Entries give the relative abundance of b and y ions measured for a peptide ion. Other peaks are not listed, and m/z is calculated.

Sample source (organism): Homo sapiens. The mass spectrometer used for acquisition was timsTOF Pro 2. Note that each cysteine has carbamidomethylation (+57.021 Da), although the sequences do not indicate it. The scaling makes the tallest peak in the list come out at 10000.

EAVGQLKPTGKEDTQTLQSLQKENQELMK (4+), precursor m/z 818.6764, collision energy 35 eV
278.153 8965 y2
391.237 6094 y3
485.235 6895 b5
510.263 8735 y8 2+
520.280 4253 y4
555.319 10000 b11 2+
598.320 2874 b6
738.380 7012 y12 2+
762.381 4368 y6
842.431 7358 b16 2+
845.446 7817 y14 2+
891.424 2988 y7
909.475 6665 y15 2+
959.999 3909 y16 2+
963.002 7471 b18 2+
1017.512 6323 y17 2+
1019.519 3333 y8
1174.592 3103 y20 2+

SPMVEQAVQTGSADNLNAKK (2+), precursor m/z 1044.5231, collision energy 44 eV
672.302 6665 b6
687.415 4167 y6
743.339 5557 b7
842.408 1666 b8
873.479 6113 y8
960.511 7637 y9
1017.532 9722 y10
1071.514 10000 b10
1118.580 6943 y11
1246.639 6113 y12
1401.631 1528 b14

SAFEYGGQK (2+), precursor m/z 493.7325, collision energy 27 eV
275.171 2349 y2
306.145 3274 b3
332.193 747 y3
389.214 7866 y4
435.187 3274 b4
552.278 10000 y5
598.251 1494 b5
681.320 8896 y6
828.389 6689 y7
899.426 1602 y8